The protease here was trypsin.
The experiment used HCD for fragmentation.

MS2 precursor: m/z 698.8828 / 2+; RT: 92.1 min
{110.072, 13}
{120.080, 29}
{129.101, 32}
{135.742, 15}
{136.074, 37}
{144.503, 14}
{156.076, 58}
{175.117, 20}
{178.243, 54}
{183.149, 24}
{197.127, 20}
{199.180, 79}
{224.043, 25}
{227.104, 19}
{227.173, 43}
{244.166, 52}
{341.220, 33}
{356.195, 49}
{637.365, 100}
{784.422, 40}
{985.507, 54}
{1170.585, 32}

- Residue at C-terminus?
  The residue is histidine (H).

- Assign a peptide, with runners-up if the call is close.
  #1 LLNASNFPAITVH (prob. 0.99)

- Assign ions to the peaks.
  156.076 y(1)+, 356.195 y(3)+, 637.365 y(6)+, 784.422 y(7)+, 985.507 y(9)+, 1170.585 y(11)+, 227.173 b(2)+, 341.220 b(3)+, 199.180 a(2)+, 110.072 immonium H, 120.080 immonium F

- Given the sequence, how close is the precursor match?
  We calculate m/z 698.8828, so the error is 0.0 ppm.

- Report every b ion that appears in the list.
  b2 and b3.